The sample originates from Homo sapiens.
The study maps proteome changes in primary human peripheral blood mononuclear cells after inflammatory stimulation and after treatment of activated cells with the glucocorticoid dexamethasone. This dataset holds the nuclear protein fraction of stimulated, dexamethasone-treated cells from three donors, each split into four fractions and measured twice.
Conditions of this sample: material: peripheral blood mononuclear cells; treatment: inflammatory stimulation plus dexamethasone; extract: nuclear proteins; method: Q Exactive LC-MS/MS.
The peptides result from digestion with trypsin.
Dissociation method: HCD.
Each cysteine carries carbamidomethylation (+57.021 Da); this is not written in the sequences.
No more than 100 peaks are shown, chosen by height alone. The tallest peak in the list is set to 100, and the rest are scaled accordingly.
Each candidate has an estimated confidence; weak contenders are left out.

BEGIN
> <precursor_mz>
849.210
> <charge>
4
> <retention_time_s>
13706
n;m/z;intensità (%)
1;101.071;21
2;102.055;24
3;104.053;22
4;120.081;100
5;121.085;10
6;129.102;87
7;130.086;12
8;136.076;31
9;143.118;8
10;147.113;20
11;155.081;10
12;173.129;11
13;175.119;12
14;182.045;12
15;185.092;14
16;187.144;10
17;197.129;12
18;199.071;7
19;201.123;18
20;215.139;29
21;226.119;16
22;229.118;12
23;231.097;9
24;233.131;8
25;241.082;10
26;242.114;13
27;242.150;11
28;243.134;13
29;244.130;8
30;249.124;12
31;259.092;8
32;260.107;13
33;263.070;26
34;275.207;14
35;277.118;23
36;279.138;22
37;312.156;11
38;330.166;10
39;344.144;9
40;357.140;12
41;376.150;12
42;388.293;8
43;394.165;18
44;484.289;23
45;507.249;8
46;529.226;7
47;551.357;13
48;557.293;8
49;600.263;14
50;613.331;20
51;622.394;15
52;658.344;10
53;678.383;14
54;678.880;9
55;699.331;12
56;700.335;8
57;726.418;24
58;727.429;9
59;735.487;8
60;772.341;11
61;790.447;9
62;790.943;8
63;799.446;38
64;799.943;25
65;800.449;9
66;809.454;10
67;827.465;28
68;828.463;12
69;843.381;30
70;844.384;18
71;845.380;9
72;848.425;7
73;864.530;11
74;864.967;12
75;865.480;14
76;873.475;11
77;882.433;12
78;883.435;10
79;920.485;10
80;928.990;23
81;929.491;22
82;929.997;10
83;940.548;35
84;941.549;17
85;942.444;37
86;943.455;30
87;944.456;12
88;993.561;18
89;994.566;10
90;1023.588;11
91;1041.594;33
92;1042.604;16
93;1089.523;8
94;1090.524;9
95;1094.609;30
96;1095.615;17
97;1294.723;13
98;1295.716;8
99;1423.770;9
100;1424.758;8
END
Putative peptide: RVLDELTLTKADLEMQIESLTEELAYLKK selected as M+1
ID confidence: 0.90
Not ruled out: none
PTMs: none | Formula: C150H254N36O50S | Theoretical neutral mass: 3391.8160 Da | Explained intensity: 66% | Organism: Homo sapiens | Precursor neutral mass: 3392.811 Da (M+1 peak)
Fragment ions: {"101.07": "imm. Q", "102.06": "imm. E", "104.05": "imm. M", "120.08": "b2-17^2", "129.10": "y1-18", "130.09": "y1-17", "136.08": "imm. Y", "147.11": "y1", "173.13": "internal SL-28", "187.14": "internal LT-28", "197.13": "internal LT-18", "201.12": "internal SL", "215.14": "internal LT", "229.12": "internal LD", "231.10": "internal TE", "241.08": "internal EE-18", "242.15": "internal QI", "243.13": "internal EL", "259.09": "internal EE", "260.11": "internal MQ", "275.21": "y2", "312.16": "internal IES-18", "330.17": "internal IES", "388.29": "y3", "484.29": "b4", "551.36": "y4", "613.33": "b5", "622.39": "y5", "678.38": "b12^2", "678.88": "b12^2+i", "726.42": "b6", "735.49": "y6", "790.45": "b14-18^2", "790.94": "b14-18^2+i", "799.45": "b14^2", "799.94": "b14^2+i", "800.45": "b14^2+2i", "809.45": "b7-18", "827.47": "b7", "828.46": "b7+i", "864.53": "y7", "864.97": "b15^2", "920.49": "b16-17^2", "928.99": "b16^2", "929.49": "b16^2+i", "930.00": "b16^2+2i", "940.55": "b8", "941.55": "b8+i", "993.56": "y8", "994.57": "y8+i", "1023.59": "b9-18", "1041.59": "b9", "1042.60": "b9+i", "1094.61": "y9", "1095.62": "y9+i", "1294.72": "y11", "1295.72": "y11+i", "1423.77": "y12"}